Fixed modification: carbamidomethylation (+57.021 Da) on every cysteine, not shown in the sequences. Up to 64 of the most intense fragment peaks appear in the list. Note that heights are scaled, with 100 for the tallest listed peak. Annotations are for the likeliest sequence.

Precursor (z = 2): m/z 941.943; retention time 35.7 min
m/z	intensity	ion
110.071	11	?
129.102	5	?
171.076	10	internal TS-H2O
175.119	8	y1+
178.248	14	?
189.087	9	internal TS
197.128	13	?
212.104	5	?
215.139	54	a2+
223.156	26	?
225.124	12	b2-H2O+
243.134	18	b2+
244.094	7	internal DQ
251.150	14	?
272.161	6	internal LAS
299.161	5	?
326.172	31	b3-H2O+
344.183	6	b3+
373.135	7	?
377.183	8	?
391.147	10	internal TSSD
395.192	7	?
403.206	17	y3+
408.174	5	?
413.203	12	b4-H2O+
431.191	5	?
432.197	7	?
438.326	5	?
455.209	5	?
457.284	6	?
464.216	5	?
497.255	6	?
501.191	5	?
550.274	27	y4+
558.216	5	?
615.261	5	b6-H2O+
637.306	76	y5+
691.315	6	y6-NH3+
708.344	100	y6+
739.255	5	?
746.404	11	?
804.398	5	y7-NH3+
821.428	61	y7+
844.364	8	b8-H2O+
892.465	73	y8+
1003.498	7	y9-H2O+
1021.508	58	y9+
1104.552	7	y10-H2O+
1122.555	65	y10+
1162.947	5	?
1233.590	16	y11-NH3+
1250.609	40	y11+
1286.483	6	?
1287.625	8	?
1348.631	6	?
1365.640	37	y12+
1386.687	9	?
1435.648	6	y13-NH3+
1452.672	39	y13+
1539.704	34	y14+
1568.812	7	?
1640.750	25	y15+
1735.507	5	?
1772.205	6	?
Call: EITSSDQTEALASFNNR
Certainty: confident, 99%
Alternatives: none in contention
Elemental formula: C77H123N23O32; Explained intensity: 79%; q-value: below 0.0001

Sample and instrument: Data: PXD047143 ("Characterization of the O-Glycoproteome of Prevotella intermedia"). This one is from Prevotella intermedia ATCC 25611 = DSM 20706. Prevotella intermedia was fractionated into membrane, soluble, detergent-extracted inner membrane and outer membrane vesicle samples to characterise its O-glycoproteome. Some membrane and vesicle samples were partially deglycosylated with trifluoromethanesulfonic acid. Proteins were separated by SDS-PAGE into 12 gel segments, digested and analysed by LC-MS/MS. Conditions of this sample: strain: ATCC 25611. The digestion used trypsin. The mass spectrometer was Orbitrap Fusion Lumos.